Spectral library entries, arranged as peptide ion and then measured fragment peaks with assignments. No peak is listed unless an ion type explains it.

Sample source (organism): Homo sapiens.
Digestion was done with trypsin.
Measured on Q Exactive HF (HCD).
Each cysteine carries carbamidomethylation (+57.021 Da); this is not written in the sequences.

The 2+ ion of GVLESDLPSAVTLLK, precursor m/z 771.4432
129.1025[48] (a2),
130.0860[8] (y1-NH3),
147.1136[19] (y1),
157.0974[23] (b2),
173.1292[5] (VT-CO internal),
187.1441[4] (TL-CO internal),
201.1228[8] (VT internal),
215.1393[18] (TL internal),
243.1341[30] (LE internal),
260.1961[7] (y2),
270.1815[27] (b3),
332.1101[5] (ESD internal),
355.1999[10] (PSAV internal),
371.2293[8] (a4),
399.2277[4] (b4),
445.1946[10] (LESD internal),
474.3328[19] (y4),
601.2830[9] (b6),
644.4349[4] (y6),
731.4610[5] (y7),
828.5201[100] (y8),
941.6044[19] (y9),
1056.6285[21] (y10),
1143.6627[55] (y11),
1272.6978[24] (y12)
Certainty: 99%